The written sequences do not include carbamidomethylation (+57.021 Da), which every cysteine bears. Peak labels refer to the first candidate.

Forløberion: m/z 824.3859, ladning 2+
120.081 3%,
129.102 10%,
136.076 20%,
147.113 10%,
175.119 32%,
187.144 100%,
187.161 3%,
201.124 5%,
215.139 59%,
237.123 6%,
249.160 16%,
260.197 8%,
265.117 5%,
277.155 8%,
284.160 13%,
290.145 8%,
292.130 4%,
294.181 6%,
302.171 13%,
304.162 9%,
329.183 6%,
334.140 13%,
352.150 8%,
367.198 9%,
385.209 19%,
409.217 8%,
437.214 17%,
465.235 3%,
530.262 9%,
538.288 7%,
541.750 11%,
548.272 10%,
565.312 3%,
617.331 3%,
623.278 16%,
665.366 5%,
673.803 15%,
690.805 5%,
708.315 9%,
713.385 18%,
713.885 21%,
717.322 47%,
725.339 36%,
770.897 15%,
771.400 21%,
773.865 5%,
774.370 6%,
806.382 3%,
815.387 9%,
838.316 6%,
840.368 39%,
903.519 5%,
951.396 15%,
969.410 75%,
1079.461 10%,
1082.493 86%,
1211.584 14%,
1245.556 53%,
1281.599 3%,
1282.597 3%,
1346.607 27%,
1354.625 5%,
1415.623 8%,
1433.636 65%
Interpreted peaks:
mz,ion
175.119,y1 +R
290.145,y2 +D
437.214,y3 +F
565.312,y4 +K
725.339,y5 +C
840.368,y6 +D
969.410,y7 +E
1082.493,y8 +L
541.750,y8^2
1245.556,y9 +Y
623.278,y9^2
1346.607,y10 +T
673.803,y10^2
1433.636,y11 +S
717.322,y11^2
773.865,y12^2 +L
215.139,b2 +TL
302.171,b3 +S
708.315,y5-17
951.396,y7-18
1415.623,y11-18
284.160,b3-18
385.209,b4-18
548.272,b5-18
187.144,a2
815.387,precursor-18^2
201.124,internal-LS
237.123,internal-TY-28
249.160,internal-YL-28
265.117,internal-TY
277.155,internal-YL
334.140,internal-STY-18
352.150,internal-STY
465.235,internal-LSTY
120.081,immonium F
136.076,immonium Y
774.370,y12^2 13C
Suggested sequence: TLSTYLEDCKFDR
Match probability: 99%
Mods: only the fixed ones; Share of listed intensity explained: 80%; From protein: COMM domain-containing protein 3 (COMMD3, Q9UBI1); Protein positions: 82-94; Neutral mass: 1646.757 Da

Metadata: Organism: Homo sapiens. Fragmentation method: HCD.